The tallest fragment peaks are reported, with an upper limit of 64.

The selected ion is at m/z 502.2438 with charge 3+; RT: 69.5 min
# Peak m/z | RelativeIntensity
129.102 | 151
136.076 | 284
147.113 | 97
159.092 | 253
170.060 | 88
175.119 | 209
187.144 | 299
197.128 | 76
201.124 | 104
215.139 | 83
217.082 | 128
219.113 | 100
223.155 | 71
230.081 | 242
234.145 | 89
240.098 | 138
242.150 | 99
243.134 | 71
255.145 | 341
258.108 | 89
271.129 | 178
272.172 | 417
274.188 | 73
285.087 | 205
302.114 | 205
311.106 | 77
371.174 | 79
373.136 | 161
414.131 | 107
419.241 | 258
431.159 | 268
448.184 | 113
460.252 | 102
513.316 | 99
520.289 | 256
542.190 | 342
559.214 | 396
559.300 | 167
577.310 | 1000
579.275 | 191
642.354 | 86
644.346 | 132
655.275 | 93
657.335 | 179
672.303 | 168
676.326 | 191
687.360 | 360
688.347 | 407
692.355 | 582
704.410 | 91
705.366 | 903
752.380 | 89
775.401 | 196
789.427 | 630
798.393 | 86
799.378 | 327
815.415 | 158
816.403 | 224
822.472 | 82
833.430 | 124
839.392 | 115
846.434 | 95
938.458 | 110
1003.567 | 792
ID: WDEQLQQGTFPR
ID confidence: secure, 99%
Modified residues: none | Formula: C67H97N19O21 | Mass error: -0.7 ppm | Share of listed intensity explained: 51% | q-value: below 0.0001 | Protein: Cytochrome c oxidase subunit (g.17823, A0A1B6GZV4) | Protein positions: 115-126 | Measured neutral mass: 1503.710 Da
Peak assignments:
159.092 → Imm-W
175.119 → y1
240.098 → internal EQ-H2O
242.150 → internal QL
255.145 → y2-NH3
258.108 → internal EQ
272.172 → y2
302.114 → b2
373.136 → internal DEQ
419.241 → y3
431.159 → b3
520.289 → y4
542.190 → b4-NH3
559.214 → b4
559.300 → y5-H2O
577.310 → y5
655.275 → b5-NH3
672.303 → b5
687.360 → y6-H2O
688.347 → y6-NH3
705.366 → y6
815.415 → y7-H2O
816.403 → y7-NH3
833.430 → y7

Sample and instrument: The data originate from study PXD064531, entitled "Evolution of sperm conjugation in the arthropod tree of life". Conditions of this sample: organism: Cuerna striata; material: spermatostyles (pooled from several males); extract: SDS-PAGE gel slice, in-gel tryptic digest; fraction: gel slice 3. The proteins underwent trypsin digestion. Run on Orbitrap Fusion Lumos.